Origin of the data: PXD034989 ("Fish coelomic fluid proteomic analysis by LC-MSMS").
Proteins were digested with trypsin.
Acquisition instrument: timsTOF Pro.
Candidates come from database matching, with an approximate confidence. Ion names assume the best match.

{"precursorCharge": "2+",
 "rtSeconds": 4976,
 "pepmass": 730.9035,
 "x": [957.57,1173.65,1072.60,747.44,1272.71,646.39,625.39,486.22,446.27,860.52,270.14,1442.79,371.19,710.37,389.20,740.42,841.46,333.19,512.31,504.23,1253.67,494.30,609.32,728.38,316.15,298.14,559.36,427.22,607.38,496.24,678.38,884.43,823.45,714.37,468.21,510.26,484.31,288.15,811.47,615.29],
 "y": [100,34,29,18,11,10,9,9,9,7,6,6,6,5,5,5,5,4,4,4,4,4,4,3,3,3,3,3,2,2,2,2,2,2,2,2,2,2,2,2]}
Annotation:
  270.14 b3-H2O
  288.15 b3
  298.14 internal VTD-H2O
  316.15 internal VTD
  333.19 y2
  371.19 b4-H2O
  389.20 b4
  427.22 internal TDPI
  446.27 y3
  486.22 b5-H2O
  504.23 b5
  512.31 internal PITSI
  559.36 y4
  625.39 internal PITSIL
  646.39 y5
  678.38 y12-H2O^2+
  714.37 b7
  747.44 y6
  860.52 y7
  884.43 b9-H2O
  957.57 y8
  1072.60 y9
  1173.65 y10
  1272.71 y11
Peptide call: STVTDPITSILWK
Posterior probability: 99%
Close rivals: none
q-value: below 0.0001; Residues whose order the peaks leave open: S1-T2, W12-K13